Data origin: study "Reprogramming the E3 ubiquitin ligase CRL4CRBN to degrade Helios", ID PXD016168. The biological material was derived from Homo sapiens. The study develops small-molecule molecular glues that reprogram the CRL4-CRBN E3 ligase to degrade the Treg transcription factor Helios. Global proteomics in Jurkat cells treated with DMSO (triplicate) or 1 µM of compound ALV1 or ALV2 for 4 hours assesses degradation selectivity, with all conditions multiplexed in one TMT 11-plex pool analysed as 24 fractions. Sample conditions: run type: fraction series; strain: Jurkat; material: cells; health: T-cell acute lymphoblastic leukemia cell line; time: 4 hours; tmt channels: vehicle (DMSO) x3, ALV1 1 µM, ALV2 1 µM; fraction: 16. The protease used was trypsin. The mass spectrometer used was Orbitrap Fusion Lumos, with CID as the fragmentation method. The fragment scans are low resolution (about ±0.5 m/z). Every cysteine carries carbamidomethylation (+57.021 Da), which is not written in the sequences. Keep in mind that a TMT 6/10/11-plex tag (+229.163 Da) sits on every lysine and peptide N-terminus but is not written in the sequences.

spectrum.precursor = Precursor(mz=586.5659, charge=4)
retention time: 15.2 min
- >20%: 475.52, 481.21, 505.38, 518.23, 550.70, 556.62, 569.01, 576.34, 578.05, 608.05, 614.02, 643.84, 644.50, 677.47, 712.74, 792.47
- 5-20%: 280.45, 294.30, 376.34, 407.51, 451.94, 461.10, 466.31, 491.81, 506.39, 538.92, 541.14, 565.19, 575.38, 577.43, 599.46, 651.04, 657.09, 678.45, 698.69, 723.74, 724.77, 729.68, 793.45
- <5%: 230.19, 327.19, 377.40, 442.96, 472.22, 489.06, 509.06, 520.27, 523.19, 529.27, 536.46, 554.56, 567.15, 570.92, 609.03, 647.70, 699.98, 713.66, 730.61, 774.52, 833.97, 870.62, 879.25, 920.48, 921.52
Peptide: KPEEEGSAHQDTAEK, 99%
Molecular formula: C91[13C]12H166N23[15N]3O35 | Theoretical neutral mass: 2342.2323 Da | Bonds covered: 8 of 14 | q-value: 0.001 | Taxon: Homo sapiens | Neutral mass: 2342.234 Da | Stretches of unproven order: P2-A8
Peak assignments:
294.30: b1^2+
376.34: y1
377.40: y1 13C
475.52: b9^3+
505.38: y2
506.39: y2 13C
518.23: b10^3+
529.27: y7^2+
556.62: b11^3+
576.34: y3
577.43: y3 13C
614.02: b13^3+
643.84: b8^2+
677.47: y4
678.45: y4 13C
712.74: b9^2+
774.52: y5-18
792.47: y5
793.45: y5 13C
833.97: b11^2+